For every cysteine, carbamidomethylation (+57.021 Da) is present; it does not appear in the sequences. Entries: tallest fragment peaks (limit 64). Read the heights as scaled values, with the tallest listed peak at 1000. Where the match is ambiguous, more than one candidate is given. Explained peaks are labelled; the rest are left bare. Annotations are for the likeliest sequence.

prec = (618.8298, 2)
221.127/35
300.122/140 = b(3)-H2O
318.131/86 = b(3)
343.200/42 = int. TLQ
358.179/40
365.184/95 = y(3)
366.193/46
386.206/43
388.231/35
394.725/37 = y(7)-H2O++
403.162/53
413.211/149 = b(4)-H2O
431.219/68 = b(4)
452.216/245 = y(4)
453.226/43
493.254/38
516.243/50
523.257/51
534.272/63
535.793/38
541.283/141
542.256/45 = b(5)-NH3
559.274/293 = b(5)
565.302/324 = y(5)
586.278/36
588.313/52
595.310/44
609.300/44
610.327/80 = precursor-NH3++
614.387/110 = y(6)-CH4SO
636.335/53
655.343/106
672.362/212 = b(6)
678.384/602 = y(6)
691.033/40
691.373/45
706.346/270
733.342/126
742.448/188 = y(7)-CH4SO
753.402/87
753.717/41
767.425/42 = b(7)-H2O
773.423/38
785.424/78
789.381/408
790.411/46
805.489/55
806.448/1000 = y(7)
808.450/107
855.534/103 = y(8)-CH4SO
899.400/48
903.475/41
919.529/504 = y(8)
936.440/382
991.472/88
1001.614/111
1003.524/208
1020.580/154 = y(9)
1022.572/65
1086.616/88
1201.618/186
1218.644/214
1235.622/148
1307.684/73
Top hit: DTTLQIISAM(+15.99)K
Estimated probability: 0.99
Backbone bonds with an ion: 7 of 10; Observed mass: 1235.645 Da

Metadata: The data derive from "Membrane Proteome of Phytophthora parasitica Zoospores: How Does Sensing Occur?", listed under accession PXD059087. The biological source of the sample is Phytophthora nicotianae. Sample details: material: zoospore flagella membrane fraction; time: zoospore stage; medium: V8 liquid medium, then 2% water agar for 7 days, zoospores released in water; extract: membrane-enriched (Mem-PER), SDS-PAGE gel band in-gel tryptic digest. The protease here was trypsin. Spectra were acquired on timsTOF Pro.